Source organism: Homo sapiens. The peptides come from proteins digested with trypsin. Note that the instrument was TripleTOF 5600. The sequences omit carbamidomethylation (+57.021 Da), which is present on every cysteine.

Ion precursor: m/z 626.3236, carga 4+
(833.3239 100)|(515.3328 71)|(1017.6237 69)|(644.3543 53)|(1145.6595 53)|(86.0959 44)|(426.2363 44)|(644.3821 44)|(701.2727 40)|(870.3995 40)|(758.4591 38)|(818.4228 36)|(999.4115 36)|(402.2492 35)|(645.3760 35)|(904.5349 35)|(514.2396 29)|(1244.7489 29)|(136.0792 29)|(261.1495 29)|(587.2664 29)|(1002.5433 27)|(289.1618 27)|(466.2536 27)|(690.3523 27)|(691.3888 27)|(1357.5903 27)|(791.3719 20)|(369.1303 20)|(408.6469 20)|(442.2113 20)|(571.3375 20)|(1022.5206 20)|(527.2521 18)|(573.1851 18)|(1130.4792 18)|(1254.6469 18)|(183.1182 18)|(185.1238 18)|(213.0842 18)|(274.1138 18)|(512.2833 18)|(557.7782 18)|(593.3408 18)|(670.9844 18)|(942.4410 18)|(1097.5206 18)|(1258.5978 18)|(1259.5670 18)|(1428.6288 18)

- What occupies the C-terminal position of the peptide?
  Arginine, i.e. R.

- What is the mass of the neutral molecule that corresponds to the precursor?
  The neutral mass is 2501.265 Da, from (m/z − 1.00728) × 4.

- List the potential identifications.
  1) IANQCMDPSLQVQLFIEILNR (prob. 0.99)

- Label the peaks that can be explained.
  289.1618 y2, 402.2492 y3, 515.3328 y4, 644.3821 y5, 904.5349 y7, 1017.6237 y8, 1145.6595 y9, 1244.7489 y10, 587.2664 b5, 833.3239 b7, 1130.4792 b10, 701.2727 b6-NH3, 999.4115 b9-H2O, 426.2363 PSLQ internal, 86.0959 imm. L/I

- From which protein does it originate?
  Vacuolar protein sorting-associated protein 35 (VPS35, Q96QK1), residues 706 to 726.

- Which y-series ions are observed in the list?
  y2, y3, y4, y5, y7, y8, y9 and y10.

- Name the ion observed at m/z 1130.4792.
  mz=1130.4792; ion=b10; description=the first 10 residues (IANQCMDPSL), charge 1+